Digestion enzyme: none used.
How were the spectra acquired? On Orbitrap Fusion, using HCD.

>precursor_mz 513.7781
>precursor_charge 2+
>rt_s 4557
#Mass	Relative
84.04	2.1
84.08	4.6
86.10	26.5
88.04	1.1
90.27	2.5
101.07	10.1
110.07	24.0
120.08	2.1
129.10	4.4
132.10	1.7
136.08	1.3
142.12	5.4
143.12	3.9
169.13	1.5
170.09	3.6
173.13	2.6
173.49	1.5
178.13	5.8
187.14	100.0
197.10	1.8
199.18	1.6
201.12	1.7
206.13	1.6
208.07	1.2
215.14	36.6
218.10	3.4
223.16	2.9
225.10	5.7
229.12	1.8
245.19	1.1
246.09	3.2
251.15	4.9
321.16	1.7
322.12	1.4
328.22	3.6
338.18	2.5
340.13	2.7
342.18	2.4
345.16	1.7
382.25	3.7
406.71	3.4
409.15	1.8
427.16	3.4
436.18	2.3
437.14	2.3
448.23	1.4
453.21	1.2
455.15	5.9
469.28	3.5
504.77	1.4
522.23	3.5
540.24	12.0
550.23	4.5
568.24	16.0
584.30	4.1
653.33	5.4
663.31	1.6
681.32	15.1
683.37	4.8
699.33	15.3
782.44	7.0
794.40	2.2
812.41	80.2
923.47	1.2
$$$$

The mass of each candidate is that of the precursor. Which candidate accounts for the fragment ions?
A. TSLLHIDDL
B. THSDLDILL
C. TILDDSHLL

Choice C, TILDDSHLL. Looking at matched b and y ions, we get 2 for A, 3 for B and 11 for C.

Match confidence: very high, 99%
Peak labels: 86.10 [imm(L/I)] | 88.04 [imm(D)] | 110.07 [imm(H)] | 132.10 [y(1)+] | 187.14 [a(2)+] | 197.10 [int. SH-CO] | 201.12 [int. LD-CO] | 215.14 [b(2)+] | 223.16 [int. HL-CO] | 225.10 [int. SH] | 229.12 [int. LD] | 245.19 [y(2)+] | 251.15 [int. HL] | 322.12 [int. DSH-H2O] | 328.22 [b(3)+] | 338.18 [int. SHL] | 340.13 [int. DSH] | 382.25 [y(3)+] | 406.71 [y(7)++] | 448.23 [b(8)++] | 453.21 [int. DSHL] | 455.15 [int. DDSH] | 469.28 [y(4)+] | 504.77 [prec-H2O++] | 584.30 [y(5)+] | 681.32 [y(6)-H2O+] | 699.33 [y(6)+] | 794.40 [y(7)-H2O+] | 812.41 [y(7)+]
Apparently also in the isolation window: NMVDIIHSV, charge 2, m/z 514.27; its peaks: 246.09 [b(2)+] | 342.18 [y(3)+] | 345.16 [b(3)+] | 683.37 [y(6)+] | 782.44 [y(7)+]